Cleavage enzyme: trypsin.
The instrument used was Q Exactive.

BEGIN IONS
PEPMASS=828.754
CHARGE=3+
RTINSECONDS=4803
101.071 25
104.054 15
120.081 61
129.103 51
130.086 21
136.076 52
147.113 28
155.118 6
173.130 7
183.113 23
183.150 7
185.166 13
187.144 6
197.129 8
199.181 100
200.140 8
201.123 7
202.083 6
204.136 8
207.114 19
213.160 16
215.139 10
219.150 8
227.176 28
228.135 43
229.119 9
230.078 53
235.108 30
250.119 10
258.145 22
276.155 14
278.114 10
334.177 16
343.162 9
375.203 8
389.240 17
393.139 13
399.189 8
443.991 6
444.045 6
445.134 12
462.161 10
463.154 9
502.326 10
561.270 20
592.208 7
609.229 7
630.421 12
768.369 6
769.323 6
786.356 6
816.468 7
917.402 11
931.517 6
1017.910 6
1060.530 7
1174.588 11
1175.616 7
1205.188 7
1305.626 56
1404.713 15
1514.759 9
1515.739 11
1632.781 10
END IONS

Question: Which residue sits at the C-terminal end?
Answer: Lysine (K)

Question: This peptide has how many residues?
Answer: 21 residues long.

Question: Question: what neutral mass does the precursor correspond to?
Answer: The m/z less the proton mass (1.00728), all multiplied by 3, is 2483.240 Da.

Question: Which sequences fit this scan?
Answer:
1. ILDNYSFVQVMNEDADKIIEK [0.99]

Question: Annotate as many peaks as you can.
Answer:
a2+ 199.181
imm F 120.081
y11+ 1305.626
int DN 230.078
imm Y 136.076
y1-H2O+ 129.103
int VQ 228.135
int SF 235.108
y1+ 147.113
b2+ 227.176
imm Q 101.071
y2-H2O+ 258.145
y1-NH3+ 130.086
int SF-CO 207.114
y3+ 389.240
int SFV 334.177
y12+ 1404.713
imm M 104.054
y2+ 276.155
int DNY 393.139
y5+ 630.421
y13-NH3+ 1515.739
y10+ 1174.588
y4+ 502.326
int NY-CO 250.119
int NY 278.114
int LDN 343.162
y13-H2O+ 1514.759
int LD 229.119
int FVQ 375.203
int VQ-CO 200.140
y7+ 816.468
int LD-CO 201.123
int DN-CO 202.083
y8+ 931.517

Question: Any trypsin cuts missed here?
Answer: Total missed: 1 (after K17).